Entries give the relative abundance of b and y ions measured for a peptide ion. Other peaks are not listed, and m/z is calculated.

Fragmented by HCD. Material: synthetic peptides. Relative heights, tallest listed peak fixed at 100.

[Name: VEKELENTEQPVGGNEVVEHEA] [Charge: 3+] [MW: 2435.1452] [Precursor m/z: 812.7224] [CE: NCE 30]
|peak_mz|Intensity|ion|
|---|---|---|
|219.098|3|y2+|
|229.118|28|b2+|
|356.156|75|y3+|
|357.213|6|b3+|
|421.716|2|b7++|
|472.240|8|b8++|
|485.199|43|y4+|
|536.761|12|b9++|
|570.270|6|y11++|
|584.267|52|y5+|
|599.340|22|b5+|
|600.791|7|b10++|
|618.796|53|y12++|
|649.317|4|b11++|
|683.336|28|y6+|
|728.383|23|b6+|
|747.347|2|y14++|
|812.378|16|y7+|
|842.425|12|b7+|
|877.416|2|b16++|
|919.414|2|y17++|
|943.473|13|b8+|
|983.443|19|y9+|
|1040.464|100|y10+|
|1040.477|100|y19++|
|1072.516|19|b9+|
|1139.533|22|y11+|
|1200.574|28|b10+|
|1236.585|74|y12+|
|1364.644|1|y13+|
|1396.695|1|b12+|
//

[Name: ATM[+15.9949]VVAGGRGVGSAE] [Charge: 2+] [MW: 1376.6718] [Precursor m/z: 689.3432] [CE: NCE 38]
|peak_mz|Intensity|ion|
|---|---|---|
|148.060|10|y1+|
|173.092|5|b2+|
|219.098|8|y2+|
|306.130|1|y3+|
|320.127|54|b3+|
|363.151|2|y4+|
|419.196|25|b4+|
|462.219|2|y5+|
|518.264|3|b5+|
|519.241|2|y6+|
|589.301|1|b6+|
|675.342|2|y7+|
|732.363|10|y8+|
|789.385|49|y9+|
|859.445|1|b9+|
|860.422|100|y10+|
|916.467|1|b10+|
|959.490|71|y11+|
|1015.535|1|b11+|
|1058.559|29|y12+|
|1072.557|1|b12+|
|1159.589|1|b13+|
|1205.594|1|y13+|
//

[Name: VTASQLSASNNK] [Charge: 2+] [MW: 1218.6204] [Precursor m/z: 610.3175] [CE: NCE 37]
|peak_mz|Intensity|ion|
|---|---|---|
|147.113|6|y1+|
|201.123|49|b2+|
|261.156|24|y2+|
|272.160|5|b3+|
|310.654|1|y6++|
|359.193|8|b4+|
|367.196|1|y7++|
|375.199|25|y3+|
|431.225|1|y8++|
|462.231|56|y4+|
|474.741|1|y9++|
|487.251|7|b5+|
|533.268|38|y5+|
|600.335|1|b6+|
|620.300|100|y6+|
|733.384|58|y7+|
|845.436|5|b9+|
|861.442|10|y8+|
|948.474|29|y9+|
|1019.512|25|y10+|
|1120.559|7|y11+|
//

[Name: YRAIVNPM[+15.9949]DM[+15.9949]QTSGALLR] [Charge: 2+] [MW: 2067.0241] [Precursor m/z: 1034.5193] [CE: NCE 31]
|peak_mz|Intensity|ion|
|---|---|---|
|175.119|100|y1+|
|320.172|26|b2+|
|391.209|11|b3+|
|504.293|16|b4+|
|529.346|18|y5+|
|603.361|23|b5+|
|616.378|26|y6+|
|717.404|54|b6+|
|952.988|10|y17++|
|992.519|79|y9+|
|1076.519|58|b9+|
|1351.613|16|b11+|
|1351.634|16|y12+|
|1465.677|16|y13+|
//